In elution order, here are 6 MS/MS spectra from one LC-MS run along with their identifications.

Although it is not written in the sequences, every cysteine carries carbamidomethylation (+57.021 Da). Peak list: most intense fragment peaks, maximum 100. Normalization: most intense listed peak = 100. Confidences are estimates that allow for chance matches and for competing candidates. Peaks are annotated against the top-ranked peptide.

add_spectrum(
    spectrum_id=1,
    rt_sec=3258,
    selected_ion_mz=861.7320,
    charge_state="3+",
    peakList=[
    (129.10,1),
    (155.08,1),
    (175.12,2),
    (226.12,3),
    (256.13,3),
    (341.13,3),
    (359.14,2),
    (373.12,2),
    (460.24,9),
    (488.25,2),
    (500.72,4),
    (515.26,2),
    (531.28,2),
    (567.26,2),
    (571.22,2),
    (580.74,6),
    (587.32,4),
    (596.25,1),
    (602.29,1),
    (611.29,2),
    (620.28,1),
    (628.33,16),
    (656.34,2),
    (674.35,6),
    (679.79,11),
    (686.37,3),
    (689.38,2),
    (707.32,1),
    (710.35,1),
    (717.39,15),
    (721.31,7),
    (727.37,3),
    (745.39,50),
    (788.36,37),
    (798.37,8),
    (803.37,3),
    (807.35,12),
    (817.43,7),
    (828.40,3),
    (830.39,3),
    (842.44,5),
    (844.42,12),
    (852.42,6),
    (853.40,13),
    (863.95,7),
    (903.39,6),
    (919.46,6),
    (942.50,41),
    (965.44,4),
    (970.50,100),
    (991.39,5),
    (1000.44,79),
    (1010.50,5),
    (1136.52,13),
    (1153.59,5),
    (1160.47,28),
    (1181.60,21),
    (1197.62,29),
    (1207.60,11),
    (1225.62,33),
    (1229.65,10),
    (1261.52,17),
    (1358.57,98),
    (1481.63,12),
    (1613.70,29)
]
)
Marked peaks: 175.12 y1 | 460.24 y4 | 531.28 y5 | 628.33 y6 | 788.36 y7 | 903.39 y8 | 1000.44 y9 | 500.72 y9^2 | 1160.47 y10 | 580.74 y10^2 | 1261.52 y11 | 1358.57 y12 | 679.79 y12^2 | 1613.70 y15 | 807.35 y15^2 | 488.25 b4 | 587.32 b5 | 674.35 b6 | 745.39 b7 | 842.44 b8 | 970.50 b9 | 1225.62 b12 | 611.29 y6-NH3 | 721.31 y13-H2O^2 | 656.34 b6-H2O | 727.37 b7-H2O | 1207.60 b12-H2O | 717.39 a7 | 942.50 a9 | 1197.62 a12 | 155.08 int PG | 226.12 int PQ | 256.13 int SAP | 341.13 int PTC-H2O | 359.14 int PTC | 373.12 int CPD | 571.22 int PTCPD
Top hit: TRTEVSAPQPGTPTCPDCPAPMGR
Confidence: 0.99
Alternative assignments: nothing close

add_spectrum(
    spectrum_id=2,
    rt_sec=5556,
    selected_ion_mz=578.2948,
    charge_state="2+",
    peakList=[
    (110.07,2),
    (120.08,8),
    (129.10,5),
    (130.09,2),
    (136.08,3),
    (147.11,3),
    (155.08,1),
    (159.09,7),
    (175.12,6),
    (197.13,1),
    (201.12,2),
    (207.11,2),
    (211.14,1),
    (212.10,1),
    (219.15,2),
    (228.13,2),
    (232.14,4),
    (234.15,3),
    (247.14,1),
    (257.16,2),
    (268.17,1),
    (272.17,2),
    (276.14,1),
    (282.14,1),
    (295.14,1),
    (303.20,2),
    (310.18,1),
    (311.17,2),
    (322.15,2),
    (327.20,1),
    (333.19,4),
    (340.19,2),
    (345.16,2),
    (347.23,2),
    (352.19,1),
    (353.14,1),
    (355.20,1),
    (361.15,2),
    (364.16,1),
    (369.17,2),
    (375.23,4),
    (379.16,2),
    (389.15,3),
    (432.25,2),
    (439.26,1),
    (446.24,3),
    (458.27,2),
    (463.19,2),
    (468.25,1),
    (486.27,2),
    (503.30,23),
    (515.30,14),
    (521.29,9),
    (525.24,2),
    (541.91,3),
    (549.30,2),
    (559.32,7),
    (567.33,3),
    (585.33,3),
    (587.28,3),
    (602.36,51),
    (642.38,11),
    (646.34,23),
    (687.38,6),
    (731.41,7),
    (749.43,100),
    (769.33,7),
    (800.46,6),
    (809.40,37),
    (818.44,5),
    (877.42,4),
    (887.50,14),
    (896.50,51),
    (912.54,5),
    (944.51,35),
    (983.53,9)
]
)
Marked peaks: 175.12 y1 | 375.23 y3 | 503.30 y4 | 602.36 y5 | 749.43 y6 | 896.50 y7 | 983.53 y8 | 257.16 y2-NH3 | 486.27 y4-NH3 | 585.33 y5-NH3 | 389.15 b4-H2O | 201.12 int TV | 219.15 int FV-CO | 228.13 int VQ | 247.14 int FV | 295.14 int FF | 120.08 imm(F)
Top hit: DGSFFVQTVR
Confidence: 0.99
Alternative assignments: nothing close

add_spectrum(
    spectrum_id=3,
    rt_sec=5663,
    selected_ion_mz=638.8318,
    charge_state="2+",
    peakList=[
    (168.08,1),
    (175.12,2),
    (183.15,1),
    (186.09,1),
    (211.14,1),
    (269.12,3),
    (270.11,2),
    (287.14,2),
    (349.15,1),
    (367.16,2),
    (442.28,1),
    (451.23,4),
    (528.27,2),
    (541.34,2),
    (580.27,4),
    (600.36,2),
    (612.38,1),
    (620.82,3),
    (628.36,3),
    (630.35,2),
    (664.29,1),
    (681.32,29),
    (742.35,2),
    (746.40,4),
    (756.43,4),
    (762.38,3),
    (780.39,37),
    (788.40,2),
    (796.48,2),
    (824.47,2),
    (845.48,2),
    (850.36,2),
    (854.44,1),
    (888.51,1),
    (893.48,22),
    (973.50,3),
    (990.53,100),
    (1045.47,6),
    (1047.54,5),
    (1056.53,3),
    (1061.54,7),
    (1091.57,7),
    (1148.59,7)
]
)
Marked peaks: 175.12 y1 | 451.23 y3 | 580.27 y4 | 681.32 y5 | 780.39 y6 | 893.48 y7 | 990.53 y8 | 1091.57 y9 | 1148.59 y10 | 186.09 b2 | 287.14 b3 | 973.50 b9 | 664.29 y5-NH3 | 762.38 y6-H2O | 168.08 b2-H2O | 269.12 b3-H2O | 270.11 b3-NH3 | 367.16 b4-NH3 | 183.15 int PL-CO | 211.14 int PL
Top hit: QGTPLVTEFER
Confidence: 0.99
Alternative assignments: nothing close
Probable second peptide in the scan: HLYNVDSTDLGSAVAPVR, 3+, precursor 638.66. Ions: 442.28 y4 | 541.34 y5 | 612.38 y6 | 756.43 y8

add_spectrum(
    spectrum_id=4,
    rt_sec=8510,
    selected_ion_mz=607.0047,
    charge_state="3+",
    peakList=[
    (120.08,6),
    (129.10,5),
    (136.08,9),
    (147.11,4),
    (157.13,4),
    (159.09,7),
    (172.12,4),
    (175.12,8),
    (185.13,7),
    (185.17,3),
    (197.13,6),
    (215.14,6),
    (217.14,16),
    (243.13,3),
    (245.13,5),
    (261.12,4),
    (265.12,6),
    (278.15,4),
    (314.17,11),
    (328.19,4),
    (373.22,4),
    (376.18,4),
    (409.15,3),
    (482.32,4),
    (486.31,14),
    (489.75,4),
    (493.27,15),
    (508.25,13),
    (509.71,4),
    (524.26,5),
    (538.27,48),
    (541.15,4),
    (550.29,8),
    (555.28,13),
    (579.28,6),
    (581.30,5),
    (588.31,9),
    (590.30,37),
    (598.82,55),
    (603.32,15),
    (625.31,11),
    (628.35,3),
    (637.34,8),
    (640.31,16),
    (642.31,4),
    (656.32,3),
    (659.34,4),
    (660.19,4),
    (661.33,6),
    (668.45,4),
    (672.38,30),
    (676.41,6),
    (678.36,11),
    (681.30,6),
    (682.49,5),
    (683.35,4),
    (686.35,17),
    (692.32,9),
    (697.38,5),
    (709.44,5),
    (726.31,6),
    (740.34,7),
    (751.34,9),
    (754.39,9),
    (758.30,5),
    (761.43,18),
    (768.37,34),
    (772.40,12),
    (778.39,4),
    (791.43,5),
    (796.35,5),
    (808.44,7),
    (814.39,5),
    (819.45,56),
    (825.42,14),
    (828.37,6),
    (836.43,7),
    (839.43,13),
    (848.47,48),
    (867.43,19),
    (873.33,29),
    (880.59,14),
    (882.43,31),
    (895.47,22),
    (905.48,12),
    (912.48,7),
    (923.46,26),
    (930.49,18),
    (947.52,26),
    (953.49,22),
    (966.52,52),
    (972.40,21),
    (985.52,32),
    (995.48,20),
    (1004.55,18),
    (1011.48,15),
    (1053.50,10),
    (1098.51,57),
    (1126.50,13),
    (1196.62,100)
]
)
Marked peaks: 175.12 y1 | 848.47 y7 | 985.52 y8 | 493.27 y8^2 | 550.29 y9^2 | 1196.62 y10 | 598.82 y10^2 | 185.13 b2 | 314.17 b3 | 590.30 y10-NH3^2 | 157.13 a2
Top hit: LAELPVPNHSSCLLIR
Confidence: 0.99
Alternative assignments: nothing close

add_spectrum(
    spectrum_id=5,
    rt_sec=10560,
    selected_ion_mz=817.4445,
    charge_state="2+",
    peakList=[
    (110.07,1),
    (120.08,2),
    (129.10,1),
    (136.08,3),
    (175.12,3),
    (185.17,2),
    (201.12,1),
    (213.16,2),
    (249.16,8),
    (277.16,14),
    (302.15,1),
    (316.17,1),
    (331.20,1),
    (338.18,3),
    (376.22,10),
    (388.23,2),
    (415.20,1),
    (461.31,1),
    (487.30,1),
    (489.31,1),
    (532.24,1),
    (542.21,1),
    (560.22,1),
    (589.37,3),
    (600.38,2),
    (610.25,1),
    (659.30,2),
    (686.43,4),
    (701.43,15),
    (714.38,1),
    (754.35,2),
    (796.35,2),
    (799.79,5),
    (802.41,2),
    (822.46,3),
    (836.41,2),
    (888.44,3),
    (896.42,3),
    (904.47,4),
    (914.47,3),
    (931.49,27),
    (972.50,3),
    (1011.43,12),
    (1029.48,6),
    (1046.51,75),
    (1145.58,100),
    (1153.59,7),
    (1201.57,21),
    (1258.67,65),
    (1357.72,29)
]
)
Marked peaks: 175.12 y1 | 388.23 y3 | 487.30 y4 | 600.38 y5 | 701.43 y6 | 931.49 y8 | 1046.51 y9 | 1145.58 y10 | 1258.67 y11 | 1357.72 y12 | 277.16 b2 | 376.22 b3 | 489.31 b4 | 914.47 y8-NH3 | 1029.48 y9-NH3 | 249.16 a2 | 461.31 a4 | 185.17 int LV-CO | 213.16 int LV | 136.08 imm(Y)
Top hit: YLVIVDDDTLVNVR
Confidence: 0.99
Alternative assignments: nothing close

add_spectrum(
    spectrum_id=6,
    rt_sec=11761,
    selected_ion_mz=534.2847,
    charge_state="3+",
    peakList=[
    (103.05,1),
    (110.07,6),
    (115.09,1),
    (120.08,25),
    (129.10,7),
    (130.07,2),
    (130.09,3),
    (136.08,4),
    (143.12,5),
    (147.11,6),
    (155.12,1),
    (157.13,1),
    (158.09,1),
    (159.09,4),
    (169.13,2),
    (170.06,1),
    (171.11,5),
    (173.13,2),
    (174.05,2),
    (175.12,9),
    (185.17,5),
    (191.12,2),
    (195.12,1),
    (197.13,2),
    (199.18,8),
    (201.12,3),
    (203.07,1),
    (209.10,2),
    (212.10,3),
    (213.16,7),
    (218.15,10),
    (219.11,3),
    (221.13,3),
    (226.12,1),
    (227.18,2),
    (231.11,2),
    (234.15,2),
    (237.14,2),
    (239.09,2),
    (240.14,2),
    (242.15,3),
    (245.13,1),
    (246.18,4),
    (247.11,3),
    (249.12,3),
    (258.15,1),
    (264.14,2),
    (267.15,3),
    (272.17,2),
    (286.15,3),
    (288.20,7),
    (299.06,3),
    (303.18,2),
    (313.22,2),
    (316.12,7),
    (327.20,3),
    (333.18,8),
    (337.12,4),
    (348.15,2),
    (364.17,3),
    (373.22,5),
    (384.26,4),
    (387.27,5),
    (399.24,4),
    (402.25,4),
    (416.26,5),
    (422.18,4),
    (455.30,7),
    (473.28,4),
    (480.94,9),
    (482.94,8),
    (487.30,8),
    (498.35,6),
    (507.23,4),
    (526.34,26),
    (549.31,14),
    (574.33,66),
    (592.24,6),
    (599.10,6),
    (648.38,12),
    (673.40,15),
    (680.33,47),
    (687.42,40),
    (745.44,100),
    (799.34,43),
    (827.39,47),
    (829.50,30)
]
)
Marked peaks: 147.11 y1 | 218.15 y2 | 333.18 y3 | 680.33 y6 | 827.39 y7 | 313.22 b3 | 384.26 b4 | 455.30 b5 | 526.34 b6 | 673.40 b7 | 129.10 y1-H2O | 130.09 y1-NH3 | 201.12 y2-NH3 | 316.12 int AED | 327.20 int ALAA | 348.15 int FAE | 120.08 imm(F)
Top hit: KALAAAFTFFAEDAK
Confidence: 0.99
Alternative assignments: nothing close

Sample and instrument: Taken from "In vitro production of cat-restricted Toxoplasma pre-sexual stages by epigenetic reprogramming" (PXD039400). Organisms in this study: Homo sapiens and Toxoplasma gondii RH. The protease used was trypsin. The mass spectrometer used for acquisition was Q Exactive HF.